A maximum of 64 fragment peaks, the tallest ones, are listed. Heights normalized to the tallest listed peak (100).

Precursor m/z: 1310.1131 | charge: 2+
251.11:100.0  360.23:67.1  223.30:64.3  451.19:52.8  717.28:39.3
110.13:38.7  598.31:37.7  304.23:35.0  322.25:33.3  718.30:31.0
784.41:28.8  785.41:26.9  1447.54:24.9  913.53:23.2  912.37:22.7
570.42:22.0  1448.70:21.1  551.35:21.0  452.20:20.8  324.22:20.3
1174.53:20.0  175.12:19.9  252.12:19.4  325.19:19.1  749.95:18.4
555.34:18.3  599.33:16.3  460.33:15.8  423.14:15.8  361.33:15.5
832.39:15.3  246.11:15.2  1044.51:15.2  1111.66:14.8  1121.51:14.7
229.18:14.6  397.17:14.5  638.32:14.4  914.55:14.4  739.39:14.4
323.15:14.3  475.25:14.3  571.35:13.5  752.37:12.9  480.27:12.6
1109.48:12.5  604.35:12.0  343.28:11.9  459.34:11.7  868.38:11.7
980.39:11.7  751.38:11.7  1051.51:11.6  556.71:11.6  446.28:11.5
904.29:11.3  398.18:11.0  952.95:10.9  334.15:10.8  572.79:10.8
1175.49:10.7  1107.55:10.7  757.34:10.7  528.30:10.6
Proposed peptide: HLAEFWM[Oxidation]LEPEVAFADLEDNAR
Certainty: 0.99
Not ruled out: none close
Mods: oxidation on M7; Theoretical neutral mass: 2618.2111 Da; Error: +0.2 ppm; Share of listed intensity explained: 47%; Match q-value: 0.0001; Order not shown by the fragments: H1-L2, M7-L8, E9-V12, A13-A15
Interpreted peaks: 175.12 -> y1 | 223.30 -> a2 | 246.11 -> y2 | 251.11 -> b2 | 304.23 -> b3-H2O | 322.25 -> b3 | 360.23 -> y3 | 361.33 -> y3 M+1 | 451.19 -> b4 | 452.20 -> b4 M+1 | 475.25 -> y4 | 598.31 -> b5 | 599.33 -> b5 M+1 | 604.35 -> y5 | 717.28 -> y6 | 749.95 -> b12(2+) | 784.41 -> b6 | 832.39 -> y7 | 1044.51 -> b8 | 1121.51 -> y10

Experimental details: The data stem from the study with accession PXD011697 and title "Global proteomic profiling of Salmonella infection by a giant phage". The sample under study is from Salmonella phage SPN3US. Sample details: material: cells; medium: M9CA medium with glucose. For digestion, trypsin was used. Instrument: Orbitrap Fusion Lumos. Expect fragment mass errors of up to 0.5 m/z.